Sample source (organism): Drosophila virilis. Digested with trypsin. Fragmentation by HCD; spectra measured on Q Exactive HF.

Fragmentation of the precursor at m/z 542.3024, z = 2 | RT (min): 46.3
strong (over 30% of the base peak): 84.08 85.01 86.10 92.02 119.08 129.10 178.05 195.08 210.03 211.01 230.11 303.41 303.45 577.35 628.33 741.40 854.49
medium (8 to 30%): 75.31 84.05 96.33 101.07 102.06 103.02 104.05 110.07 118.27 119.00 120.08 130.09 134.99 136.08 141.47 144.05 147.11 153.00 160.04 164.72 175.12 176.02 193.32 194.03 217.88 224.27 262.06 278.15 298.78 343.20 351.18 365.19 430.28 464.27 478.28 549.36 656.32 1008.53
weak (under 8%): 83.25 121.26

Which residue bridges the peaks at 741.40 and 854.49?
A residue mass of 113.08, that of leucine or isoleucine (L/I), matches the observed gap of 113.09.

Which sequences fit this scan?
1. TQLINHVMK (confident, 99%)

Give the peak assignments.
{"y1": 147.11, "y2": 278.15, "y5": 628.33, "y6": 741.40, "y7": 854.49, "b2": 230.11, "b3": 343.20, "y1-H2O": 129.10, "y1-NH3": 130.09, "int NHV": 351.18, "int INH": 365.19, "int LINH": 478.28, "immonium Q-NH3": 84.05, "immonium K-NH3": 84.08, "immonium L/I": 86.10, "immonium Q": 101.07, "immonium M": 104.05, "immonium H": 110.07}